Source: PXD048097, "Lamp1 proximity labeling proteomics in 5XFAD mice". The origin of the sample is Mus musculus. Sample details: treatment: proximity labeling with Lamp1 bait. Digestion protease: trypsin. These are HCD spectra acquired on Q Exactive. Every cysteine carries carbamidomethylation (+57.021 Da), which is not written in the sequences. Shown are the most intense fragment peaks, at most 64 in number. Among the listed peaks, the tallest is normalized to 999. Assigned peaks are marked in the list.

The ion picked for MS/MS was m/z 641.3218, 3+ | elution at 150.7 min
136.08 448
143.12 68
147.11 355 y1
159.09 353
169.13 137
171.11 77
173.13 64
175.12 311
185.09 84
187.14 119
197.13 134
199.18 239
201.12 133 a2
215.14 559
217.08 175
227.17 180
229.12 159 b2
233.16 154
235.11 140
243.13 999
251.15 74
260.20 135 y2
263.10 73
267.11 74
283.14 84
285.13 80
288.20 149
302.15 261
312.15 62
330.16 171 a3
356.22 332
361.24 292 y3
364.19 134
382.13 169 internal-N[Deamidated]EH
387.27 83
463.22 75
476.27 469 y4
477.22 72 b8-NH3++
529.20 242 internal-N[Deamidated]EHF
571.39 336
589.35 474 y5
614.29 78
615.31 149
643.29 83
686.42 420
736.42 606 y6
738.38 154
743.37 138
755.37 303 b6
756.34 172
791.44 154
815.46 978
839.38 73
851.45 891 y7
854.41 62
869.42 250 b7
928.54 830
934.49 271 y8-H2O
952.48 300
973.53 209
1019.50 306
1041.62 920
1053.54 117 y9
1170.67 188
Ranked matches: {"LN[Deamidated]EHFLNTTDFLDTIK": 0.95}
Mods: deamidation on N2
Calculated mass: 1920.9469 Da
Matched intensity: 31%
Bond coverage: 10 of 15
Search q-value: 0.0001
Protein's organism: Mus musculus
Observed mass: 1920.944 Da